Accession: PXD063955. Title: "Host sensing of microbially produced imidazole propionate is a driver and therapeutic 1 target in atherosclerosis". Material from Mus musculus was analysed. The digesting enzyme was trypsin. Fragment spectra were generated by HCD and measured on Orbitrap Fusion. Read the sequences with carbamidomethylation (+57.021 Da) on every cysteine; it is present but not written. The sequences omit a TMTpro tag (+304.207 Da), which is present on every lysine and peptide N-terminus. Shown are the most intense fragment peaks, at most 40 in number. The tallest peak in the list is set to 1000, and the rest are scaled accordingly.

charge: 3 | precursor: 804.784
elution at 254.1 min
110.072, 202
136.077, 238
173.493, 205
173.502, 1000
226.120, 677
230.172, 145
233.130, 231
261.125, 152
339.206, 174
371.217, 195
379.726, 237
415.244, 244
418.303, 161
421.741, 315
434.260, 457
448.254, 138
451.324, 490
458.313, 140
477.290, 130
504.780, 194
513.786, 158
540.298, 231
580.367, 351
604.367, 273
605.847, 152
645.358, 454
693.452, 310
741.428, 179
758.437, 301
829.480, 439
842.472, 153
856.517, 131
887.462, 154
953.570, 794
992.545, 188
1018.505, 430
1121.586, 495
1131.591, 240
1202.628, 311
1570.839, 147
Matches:
- EPNLAYEPQLPYIEK (0.99)
Calculated monoisotopic mass: 2411.3234 Da; Intensity explained: 52%; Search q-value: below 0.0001; Species: Mus musculus; Observed mass: 2411.330 Da; Order taken from the database: P2-N3, P8-L10
Explained peaks:
110.072, 202 ?
136.077, 238 immonium Y
173.493, 205 ?
173.502, 1000 ?
226.120, 677 internal PQ
230.172, 145 ?
233.130, 231 internal PY-CO
261.125, 152 internal PY
339.206, 174 internal PQL
371.217, 195 ?
379.726, 237 ?
415.244, 244 ?
418.303, 161 ?
421.741, 315 ?
434.260, 457 b1+
448.254, 138 ?
451.324, 490 y1+
458.313, 140 ?
477.290, 130 y5++
504.780, 194 ?
513.786, 158 ?
540.298, 231 ?
580.367, 351 y2+
604.367, 273 ?
605.847, 152 ?
645.358, 454 b3+
693.452, 310 y3+
741.428, 179 ?
758.437, 301 b4+
829.480, 439 b5+
842.472, 153 ?
856.517, 131 y4+
887.462, 154 ?
953.570, 794 y5+
992.545, 188 b6+
1018.505, 430 ?
1121.586, 495 b7+
1131.591, 240 ?
1202.628, 311 ?
1570.839, 147 ?